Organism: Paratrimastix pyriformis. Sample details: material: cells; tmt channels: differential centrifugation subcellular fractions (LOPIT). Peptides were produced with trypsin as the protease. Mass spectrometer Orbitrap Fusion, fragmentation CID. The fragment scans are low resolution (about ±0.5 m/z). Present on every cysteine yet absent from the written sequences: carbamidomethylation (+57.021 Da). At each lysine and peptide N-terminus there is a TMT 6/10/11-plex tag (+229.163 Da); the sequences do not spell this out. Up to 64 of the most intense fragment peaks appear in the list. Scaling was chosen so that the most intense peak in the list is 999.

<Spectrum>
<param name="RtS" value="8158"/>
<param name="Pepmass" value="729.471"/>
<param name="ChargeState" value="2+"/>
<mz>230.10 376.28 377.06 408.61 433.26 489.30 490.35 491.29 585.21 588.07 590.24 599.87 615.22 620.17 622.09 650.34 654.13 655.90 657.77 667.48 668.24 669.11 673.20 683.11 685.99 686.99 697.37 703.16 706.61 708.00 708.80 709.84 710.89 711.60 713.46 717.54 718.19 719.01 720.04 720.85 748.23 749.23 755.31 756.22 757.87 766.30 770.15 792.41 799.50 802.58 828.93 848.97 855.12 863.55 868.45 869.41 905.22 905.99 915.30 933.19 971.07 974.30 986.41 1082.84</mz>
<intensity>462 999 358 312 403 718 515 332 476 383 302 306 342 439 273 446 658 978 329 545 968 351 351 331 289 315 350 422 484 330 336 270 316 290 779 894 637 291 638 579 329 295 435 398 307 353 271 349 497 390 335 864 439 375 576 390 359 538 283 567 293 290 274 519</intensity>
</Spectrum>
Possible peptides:
1. ELLAVLVDK | secure
Mods: only the fixed ones
Monoisotopic mass: 1456.9271 Da
Backbone bonds with an ion: 6 of 8
Protein's organism: Paratrimastix pyriformis
Precursor neutral mass: 1456.927 Da
Order not fixed by the main ion series: E1-L2, V7-D8
Fragment annotation: 376.28 (y1), 868.45 (b6), 585.21 (b3), 755.31 (b5), 703.16 (y4), 869.41 (b6 M+1), 802.58 (y5), 590.24 (y3), 986.41 (y7)